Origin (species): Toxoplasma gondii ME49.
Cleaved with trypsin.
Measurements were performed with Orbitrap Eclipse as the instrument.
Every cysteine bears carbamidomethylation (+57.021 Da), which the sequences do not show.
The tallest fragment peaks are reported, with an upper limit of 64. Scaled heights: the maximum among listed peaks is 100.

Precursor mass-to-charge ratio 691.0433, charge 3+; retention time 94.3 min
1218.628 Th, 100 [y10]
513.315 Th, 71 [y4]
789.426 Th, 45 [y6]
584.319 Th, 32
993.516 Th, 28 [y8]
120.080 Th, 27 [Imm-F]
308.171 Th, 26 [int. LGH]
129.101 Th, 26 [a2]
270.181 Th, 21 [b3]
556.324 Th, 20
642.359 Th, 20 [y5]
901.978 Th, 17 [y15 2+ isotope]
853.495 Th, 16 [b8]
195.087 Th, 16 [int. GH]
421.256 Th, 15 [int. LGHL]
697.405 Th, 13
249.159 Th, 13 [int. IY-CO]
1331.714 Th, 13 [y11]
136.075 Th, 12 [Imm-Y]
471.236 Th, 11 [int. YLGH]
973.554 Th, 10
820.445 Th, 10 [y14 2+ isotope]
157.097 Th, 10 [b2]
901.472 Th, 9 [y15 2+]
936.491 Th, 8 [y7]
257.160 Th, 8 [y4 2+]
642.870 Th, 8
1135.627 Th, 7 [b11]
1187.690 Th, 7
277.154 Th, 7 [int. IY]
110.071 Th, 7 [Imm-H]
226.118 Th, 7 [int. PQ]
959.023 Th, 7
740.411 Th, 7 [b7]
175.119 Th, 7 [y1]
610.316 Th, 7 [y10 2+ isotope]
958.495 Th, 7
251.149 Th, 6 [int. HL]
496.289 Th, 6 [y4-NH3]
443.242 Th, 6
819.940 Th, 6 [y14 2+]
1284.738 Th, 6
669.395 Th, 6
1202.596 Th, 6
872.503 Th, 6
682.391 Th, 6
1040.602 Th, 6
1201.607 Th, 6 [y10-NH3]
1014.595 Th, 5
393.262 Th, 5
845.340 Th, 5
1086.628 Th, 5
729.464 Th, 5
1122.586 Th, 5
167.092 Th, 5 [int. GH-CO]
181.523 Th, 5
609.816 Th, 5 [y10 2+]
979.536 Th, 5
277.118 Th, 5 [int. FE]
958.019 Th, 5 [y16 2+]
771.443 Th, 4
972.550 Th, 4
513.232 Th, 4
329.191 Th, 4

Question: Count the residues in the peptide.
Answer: 18 residues in total.

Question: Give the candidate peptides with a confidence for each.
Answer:
  GVIYLGHLPQGFFEPQLR (almost certain, 99%)